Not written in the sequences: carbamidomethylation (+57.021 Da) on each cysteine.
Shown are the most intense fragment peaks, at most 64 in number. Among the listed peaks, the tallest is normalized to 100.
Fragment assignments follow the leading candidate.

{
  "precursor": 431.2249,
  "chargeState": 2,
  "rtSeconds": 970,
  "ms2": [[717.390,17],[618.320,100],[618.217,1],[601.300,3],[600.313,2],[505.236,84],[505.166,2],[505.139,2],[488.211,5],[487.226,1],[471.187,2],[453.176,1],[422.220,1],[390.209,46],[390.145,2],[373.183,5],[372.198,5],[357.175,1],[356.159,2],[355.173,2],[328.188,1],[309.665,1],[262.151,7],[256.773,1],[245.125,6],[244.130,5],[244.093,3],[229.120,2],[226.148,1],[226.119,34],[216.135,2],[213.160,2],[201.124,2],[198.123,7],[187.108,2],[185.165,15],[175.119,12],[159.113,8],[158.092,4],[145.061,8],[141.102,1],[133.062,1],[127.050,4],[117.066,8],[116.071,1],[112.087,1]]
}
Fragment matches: 175.12 [y1 +R], 262.15 [y2 +S], 390.21 [y3 +Q], 505.24 [y4 +D], 618.32 [y5 +I], 309.67 [y5^2+], 717.39 [y6 +V], 145.06 [b2 +GS], 244.13 [b3 +V], 158.09 [y1-NH3], 245.13 [y2-NH3], 372.20 [y3-H2O], 373.18 [y3-NH3], 487.23 [y4-H2O], 488.21 [y4-NH3], 600.31 [y5-H2O], 127.05 [b2-H2O], 226.12 [b3-H2O], 117.07 [a2], 216.14 [a3], 422.22 [precursor-H2O^2+], 159.11 [internal SV-CO], 185.17 [internal VI-CO], 187.11 [internal SV], 201.12 [internal ID-CO], 213.16 [internal VI], 229.12 [internal ID], 244.09 [internal DQ], 328.19 [internal VID], 357.18 [internal IDQ], 112.09 [Imm-R-NH3]
Sequences that fit:
1. GSVIDQSR (confidence 99%)
Modified residues: none; Elemental formula: C34H60N12O14; Precursor error: +0.1 ppm; Share of listed intensity explained: 93%; Backbone bonds with an ion: 6 of 7; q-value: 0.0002; Protein match: Uromodulin (UMOD, P07911); Protein positions: 590-597; Cleavage: one end was not made by the enzyme

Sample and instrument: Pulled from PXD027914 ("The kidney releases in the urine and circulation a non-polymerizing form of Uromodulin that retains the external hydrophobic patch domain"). Derived from Homo sapiens. The study asks whether a non-polymerizing form of uromodulin that keeps the external hydrophobic patch (THP+EHP) exists in urine and serum. Uromodulin was immunoprecipitated from human urine (after removing polymerizing THP) or from serum and digested with trypsin or chymotrypsin to map its C terminus by LC-MS/MS with different fragmentation modes. Experimental condition: material: urine; method: Orbitrap Exploris 480, FAIMS 3 compensation voltages, 180 min gradient. Digestion enzyme: trypsin. Frag. method: HCD.